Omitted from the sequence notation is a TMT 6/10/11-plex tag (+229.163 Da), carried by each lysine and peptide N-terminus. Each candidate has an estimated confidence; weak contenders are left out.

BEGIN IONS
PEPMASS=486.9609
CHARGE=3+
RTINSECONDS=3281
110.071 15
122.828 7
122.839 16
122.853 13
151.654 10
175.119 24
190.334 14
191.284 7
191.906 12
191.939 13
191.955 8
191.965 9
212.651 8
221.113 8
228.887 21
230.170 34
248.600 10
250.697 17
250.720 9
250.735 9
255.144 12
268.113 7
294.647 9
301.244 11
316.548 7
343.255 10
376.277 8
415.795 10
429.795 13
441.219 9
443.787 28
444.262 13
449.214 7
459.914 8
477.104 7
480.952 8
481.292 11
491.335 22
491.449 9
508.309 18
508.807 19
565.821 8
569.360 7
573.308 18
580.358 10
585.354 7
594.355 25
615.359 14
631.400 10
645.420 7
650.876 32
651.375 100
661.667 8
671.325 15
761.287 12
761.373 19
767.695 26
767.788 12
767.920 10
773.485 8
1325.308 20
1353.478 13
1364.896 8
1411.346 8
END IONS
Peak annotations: 175.119 = y1 | 773.485 = y5 | 443.787 = y6++ | 508.309 = y7++ | 565.821 = y8++ | 444.262 = b2 | 573.308 = b3 | 594.355 = b7++ | 255.144 = y2-NH3 | 585.354 = b7-H2O++ | 301.244 = a1 | 480.952 = precursor-H2O+++ | 230.170 = cleaved tag | 481.292 = precursor-H2O+++ iso1 | 508.807 = y7++ iso1
Best match: VDELGSKPR, 0.99
Calculated monoisotopic mass: 1457.8608 Da | Precursor error: +0.1 ppm | Bond coverage: 6 of 8 | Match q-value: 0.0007 | Species: Lacticaseibacillus rhamnosus | Observed mass: 1457.861 Da | Order not shown by the fragments: G5-K7

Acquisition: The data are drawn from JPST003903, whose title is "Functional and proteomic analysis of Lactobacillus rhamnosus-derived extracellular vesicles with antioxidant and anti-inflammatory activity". Source species: Lacticaseibacillus rhamnosus. Recorded for this sample: strain: BS-Pro-8 (KCTC 15876BP); material: bacterial vesicles (extracellular vesicles and cell-derived vesicles, pooled); method: TMT 6-plex, nano-LC C18, Orbitrap Exploris 480; tmt channels: extracellular vesicles and cell-derived vesicles. Enzyme: trypsin. These are HCD spectra.